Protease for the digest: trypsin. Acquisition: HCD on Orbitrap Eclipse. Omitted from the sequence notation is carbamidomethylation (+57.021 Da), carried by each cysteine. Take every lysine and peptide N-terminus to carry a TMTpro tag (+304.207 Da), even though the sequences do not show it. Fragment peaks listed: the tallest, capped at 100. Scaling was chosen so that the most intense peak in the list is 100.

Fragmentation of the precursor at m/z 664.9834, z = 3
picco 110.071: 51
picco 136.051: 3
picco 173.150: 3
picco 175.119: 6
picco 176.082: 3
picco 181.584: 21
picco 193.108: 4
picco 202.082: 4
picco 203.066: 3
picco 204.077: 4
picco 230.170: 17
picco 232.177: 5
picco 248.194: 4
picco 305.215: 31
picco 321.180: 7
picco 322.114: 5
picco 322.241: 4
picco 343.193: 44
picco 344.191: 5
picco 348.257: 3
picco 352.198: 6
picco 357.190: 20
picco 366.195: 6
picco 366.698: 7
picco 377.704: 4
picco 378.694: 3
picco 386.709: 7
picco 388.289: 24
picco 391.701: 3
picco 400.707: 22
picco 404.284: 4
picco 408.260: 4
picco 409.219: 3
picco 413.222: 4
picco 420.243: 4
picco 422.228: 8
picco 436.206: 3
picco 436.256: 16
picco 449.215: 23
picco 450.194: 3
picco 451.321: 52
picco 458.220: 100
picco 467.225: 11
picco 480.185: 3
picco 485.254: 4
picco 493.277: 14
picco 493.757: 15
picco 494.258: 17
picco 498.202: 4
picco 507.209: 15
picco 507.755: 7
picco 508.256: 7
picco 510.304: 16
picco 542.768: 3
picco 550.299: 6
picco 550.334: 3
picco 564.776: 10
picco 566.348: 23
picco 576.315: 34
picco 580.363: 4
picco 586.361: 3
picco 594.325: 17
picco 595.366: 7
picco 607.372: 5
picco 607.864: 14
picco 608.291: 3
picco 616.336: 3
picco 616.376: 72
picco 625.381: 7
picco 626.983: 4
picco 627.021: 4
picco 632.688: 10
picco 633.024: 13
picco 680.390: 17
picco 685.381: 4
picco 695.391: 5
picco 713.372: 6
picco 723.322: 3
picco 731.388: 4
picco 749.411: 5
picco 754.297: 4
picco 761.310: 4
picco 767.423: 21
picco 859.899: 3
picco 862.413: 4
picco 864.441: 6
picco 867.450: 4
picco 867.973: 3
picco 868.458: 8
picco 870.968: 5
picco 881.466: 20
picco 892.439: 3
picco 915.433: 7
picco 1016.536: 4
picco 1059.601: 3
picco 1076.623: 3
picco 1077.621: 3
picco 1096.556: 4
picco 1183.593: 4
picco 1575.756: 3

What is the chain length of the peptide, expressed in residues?
Its length is 12 residues.

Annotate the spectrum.
458.220 [b6-H3PO4²⁺], 451.321 [y1], 110.071 [imm. H], 576.315 [b3-H2O], 305.215 [cleaved tag], 566.348 [y2], 400.707 [b5-H3PO4²⁺], 767.423 [y4], 357.190 [b4-H2O²⁺], 881.466 [y5], 594.325 [b3], 680.390 [y3], 436.256 [b1], 507.209 [b6²⁺], 493.277 [b2], 564.776 [b8-H3PO4²⁺], 508.256 [b7-H3PO4²⁺ isotope], 507.755 [b7-H3PO4²⁺], 915.433 [b6-H3PO4], 366.195 [b4²⁺], 864.441 [y5-NH3], 713.372 [b4-H2O], 749.411 [y4-H2O], 731.388 [b4], 202.082 [int(NS)], 408.260 [a1], 498.202 [b6-H2O²⁺], 608.291 [b9-H3PO4²⁺]

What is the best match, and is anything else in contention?
MGTHS(+79.97)DVNSNDK
Reliability: 0.99

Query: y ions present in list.
y1, y2, y3, y4 and y5.

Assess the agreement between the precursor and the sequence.
The theoretical value, m/z 664.9829, yields a relative error of +0.7 ppm.

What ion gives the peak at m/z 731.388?
At m/z 731.388: b4, corresponding to the first 4 residues (MGTH), charge 1+.

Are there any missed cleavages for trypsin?
The peptide contains none.